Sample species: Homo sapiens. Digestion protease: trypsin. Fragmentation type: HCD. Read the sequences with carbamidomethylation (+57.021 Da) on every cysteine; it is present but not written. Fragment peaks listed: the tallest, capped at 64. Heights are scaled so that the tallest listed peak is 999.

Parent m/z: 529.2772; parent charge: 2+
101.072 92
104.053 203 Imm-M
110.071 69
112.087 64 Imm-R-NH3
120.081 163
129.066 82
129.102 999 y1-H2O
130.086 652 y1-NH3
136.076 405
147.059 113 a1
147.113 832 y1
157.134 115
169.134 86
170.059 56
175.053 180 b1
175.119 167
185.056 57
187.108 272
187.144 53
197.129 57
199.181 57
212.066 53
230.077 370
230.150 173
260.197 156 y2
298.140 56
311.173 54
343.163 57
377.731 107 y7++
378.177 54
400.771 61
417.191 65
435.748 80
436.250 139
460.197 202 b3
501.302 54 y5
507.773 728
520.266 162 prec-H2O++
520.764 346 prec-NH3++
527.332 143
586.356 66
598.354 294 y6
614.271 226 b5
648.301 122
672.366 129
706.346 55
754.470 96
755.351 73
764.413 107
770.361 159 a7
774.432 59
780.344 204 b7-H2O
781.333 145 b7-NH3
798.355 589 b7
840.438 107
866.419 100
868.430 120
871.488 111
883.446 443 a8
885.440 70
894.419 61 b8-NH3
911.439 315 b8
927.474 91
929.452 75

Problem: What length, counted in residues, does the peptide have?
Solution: Peptide length = 9 residues.

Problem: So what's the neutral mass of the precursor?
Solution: The neutral mass is 1056.540 Da, from (m/z − 1.00728) × 2.

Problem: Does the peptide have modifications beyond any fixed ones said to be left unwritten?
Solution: Yes, modified as follows: carbamylation on the N-terminus.

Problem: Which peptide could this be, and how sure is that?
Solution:
1. [Carbamyl]-MERPGPSLK | confident